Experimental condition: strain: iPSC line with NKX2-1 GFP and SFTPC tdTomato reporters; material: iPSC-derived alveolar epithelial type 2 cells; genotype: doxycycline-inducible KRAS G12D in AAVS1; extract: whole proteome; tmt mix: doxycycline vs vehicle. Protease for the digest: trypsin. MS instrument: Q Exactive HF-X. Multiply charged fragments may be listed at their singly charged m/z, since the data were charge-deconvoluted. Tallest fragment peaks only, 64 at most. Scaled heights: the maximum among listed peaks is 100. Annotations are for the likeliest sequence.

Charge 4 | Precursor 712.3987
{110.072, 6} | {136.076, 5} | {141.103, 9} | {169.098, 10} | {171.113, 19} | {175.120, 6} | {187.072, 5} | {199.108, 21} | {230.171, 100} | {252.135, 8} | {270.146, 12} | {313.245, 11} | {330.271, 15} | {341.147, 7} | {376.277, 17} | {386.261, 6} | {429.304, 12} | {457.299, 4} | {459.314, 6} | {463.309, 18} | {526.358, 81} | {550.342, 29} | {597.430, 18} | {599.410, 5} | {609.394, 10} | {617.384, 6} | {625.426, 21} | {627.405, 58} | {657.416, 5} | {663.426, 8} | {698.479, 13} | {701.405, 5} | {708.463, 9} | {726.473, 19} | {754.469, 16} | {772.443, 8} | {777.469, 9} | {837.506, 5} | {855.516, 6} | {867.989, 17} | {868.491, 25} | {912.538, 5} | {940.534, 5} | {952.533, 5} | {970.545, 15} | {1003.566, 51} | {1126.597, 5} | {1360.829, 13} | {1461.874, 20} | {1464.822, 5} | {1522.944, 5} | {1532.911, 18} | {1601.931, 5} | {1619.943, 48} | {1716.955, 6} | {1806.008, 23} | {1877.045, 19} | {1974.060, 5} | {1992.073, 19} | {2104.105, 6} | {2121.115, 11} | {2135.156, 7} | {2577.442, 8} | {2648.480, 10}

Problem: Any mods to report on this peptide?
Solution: Yes. Reportable: a TMT 6/10/11-plex tag on K4, a TMT 6/10/11-plex tag on K14 and a TMT 6/10/11-plex tag on K21.

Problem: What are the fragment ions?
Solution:
- 376.277: y1
- 463.309: y2
- 550.342: y3
- 663.426: y4
- 777.469: y5
- 1003.566: y7
- 1360.829: y8
- 1461.874: y9
- 1532.911: y10
- 1619.943: y11
- 867.989: y12^2+
- 1806.008: y13
- 1877.045: y14
- 1992.073: y15
- 2121.115: y16
- 2577.442: y18
- 2648.480: y19
- 199.108: b2
- 270.146: b3
- 627.405: b4
- 726.473: b5
- 855.516: b6
- 970.545: b7
- 1601.931: y11-18
- 1716.955: y12-18
- 1974.060: y15-18
- 2104.105: y16-17
- 252.135: b3-18
- 609.394: b4-18
- 708.463: b5-18
- 837.506: b6-18
- 952.533: b7-18
- 171.113: a2
- 599.410: a4
- 698.479: a5
- 141.103: internal PA-28
- 169.098: internal PA
- 187.072: internal DA
- 341.147: internal PEN
- 429.304: internal AK[TMT6plex]
- 459.314: internal TK[TMT6plex]
- 526.358: internal PAK[TMT6plex]
- 617.384: internal SATK[TMT6plex]
- 625.426: internal PAK[TMT6plex]V
- 657.416: internal AK[TMT6plex]VE
- 701.405: internal K[TMT6plex]VED
- 754.469: internal PAK[TMT6plex]VE
- 230.171: intact tag
- 868.491: y12^2+ 13C

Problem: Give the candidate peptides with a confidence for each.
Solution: TPAK[TMT6plex]VEDAADSATK[TMT6plex]PENLSSK[TMT6plex]
Match probability: 99%

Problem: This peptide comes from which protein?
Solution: Proliferation marker protein Ki-67 (MKI67, P46013), residues 401 to 421.

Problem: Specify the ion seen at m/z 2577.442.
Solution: m/z 2577.442 is labelled y18, which refers to the last 18 residues (KVEDAADSATKPENLSSK), charge 1+.

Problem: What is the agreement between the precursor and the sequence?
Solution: Taking 712.3983 as the calculated m/z, the error equals +0.5 ppm.

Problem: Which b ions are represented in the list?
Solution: b2, b3, b4, b5, b6 and b7.